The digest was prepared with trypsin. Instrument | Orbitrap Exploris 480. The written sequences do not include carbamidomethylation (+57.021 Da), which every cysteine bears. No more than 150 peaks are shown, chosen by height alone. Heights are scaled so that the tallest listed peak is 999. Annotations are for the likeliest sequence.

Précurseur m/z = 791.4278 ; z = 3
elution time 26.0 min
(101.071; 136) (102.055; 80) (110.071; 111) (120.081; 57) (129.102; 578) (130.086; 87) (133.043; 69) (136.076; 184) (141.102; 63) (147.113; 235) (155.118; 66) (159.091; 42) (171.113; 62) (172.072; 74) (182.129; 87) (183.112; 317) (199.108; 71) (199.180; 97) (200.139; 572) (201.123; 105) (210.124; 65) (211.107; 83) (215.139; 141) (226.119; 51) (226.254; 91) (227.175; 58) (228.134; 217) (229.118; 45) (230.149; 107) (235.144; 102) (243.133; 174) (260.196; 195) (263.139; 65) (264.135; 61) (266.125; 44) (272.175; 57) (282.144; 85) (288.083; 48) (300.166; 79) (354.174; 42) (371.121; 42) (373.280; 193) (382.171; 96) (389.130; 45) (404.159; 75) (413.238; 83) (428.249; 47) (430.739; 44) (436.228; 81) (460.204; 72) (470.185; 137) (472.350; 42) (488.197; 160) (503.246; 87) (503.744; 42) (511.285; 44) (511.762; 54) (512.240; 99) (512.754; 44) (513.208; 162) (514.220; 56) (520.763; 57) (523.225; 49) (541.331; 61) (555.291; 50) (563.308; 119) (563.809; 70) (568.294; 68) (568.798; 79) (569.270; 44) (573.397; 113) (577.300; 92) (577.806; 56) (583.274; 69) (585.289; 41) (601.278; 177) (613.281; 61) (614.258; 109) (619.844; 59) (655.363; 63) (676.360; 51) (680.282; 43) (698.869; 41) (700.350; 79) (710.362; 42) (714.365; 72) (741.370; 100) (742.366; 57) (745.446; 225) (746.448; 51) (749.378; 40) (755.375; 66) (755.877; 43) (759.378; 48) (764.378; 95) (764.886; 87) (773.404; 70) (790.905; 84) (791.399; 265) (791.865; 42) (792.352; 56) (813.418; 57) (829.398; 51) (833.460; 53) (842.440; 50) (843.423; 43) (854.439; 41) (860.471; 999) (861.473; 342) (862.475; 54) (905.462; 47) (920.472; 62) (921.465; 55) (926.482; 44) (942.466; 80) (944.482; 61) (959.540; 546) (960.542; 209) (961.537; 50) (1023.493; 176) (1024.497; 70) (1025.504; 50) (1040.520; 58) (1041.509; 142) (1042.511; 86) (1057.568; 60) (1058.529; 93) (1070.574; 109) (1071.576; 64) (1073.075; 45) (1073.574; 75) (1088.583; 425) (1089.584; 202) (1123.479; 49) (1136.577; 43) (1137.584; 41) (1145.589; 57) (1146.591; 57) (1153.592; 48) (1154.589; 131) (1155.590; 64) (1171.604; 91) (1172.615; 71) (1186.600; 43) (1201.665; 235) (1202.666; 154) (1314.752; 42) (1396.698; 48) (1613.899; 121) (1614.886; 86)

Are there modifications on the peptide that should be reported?
Yes, the following: deamidation on N15.

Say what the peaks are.
mz,ion
147.11,y1 +K
260.20,y2 +I
373.28,y3 +I
472.35,y4 +V
573.40,y5 +T
745.45,y7 +GD
860.47,y8 +N[+0.9840]
430.74,y8++
959.54,y9 +V
1088.58,y10 +E
1201.67,y11 +I
1314.75,y12 +I
1613.90,y15 +PTT
1073.08,y20++
228.13,b2 +QV
759.38,b7
1058.53,b10 +PTT
1171.60,b11 +I
129.10,y1-H2O
130.09,y1-NH3
1070.57,y10-H2O
210.12,b2-H2O
211.11,b2-NH3
382.17,b4-NH3
513.21,b5-NH3
613.28,b6-H2O
614.26,b6-NH3
741.37,b7-H2O
1040.52,b10-H2O
1041.51,b10-NH3
520.76,b10-H2O++
1153.59,b11-H2O
1154.59,b11-NH3
577.30,b11-H2O++
101.07,a1
200.14,a2
171.11,PT-CO internal
172.07,GN internal
183.11,TV-H2O internal
199.11,PT internal
199.18,II-CO internal
201.12,TV internal
215.14,TI internal
227.18,II internal
229.12,EV internal
230.15,TK internal
243.13,IE internal
288.08,N[+0.9840]GD internal
389.13,N[+0.9840]GDT internal
404.16,GNMT internal
413.24,PTTI internal
428.25,TKPT internal
655.36,PTTIIE internal
102.06,imm(E)
577.81,b11-H2O++ isotope
746.45,y7 isotope
861.47,y8 isotope
862.48,y8 2nd isotope
960.54,y9 isotope
961.54,y9 2nd isotope
1042.51,b10-NH3 isotope
1071.58,y10-H2O isotope
1073.57,y20++ isotope
1089.58,y10 isotope
1155.59,b11-NH3 isotope
1172.62,b11 isotope
1202.67,y11 isotope

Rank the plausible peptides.
QVGNMTKPTTIIEVN[+0.9840]GDTVIIK, probability 99%

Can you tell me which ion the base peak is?
m/z 860.471 corresponds to y8, i.e. the last 8 residues (NGDTVIIK), charge 1+.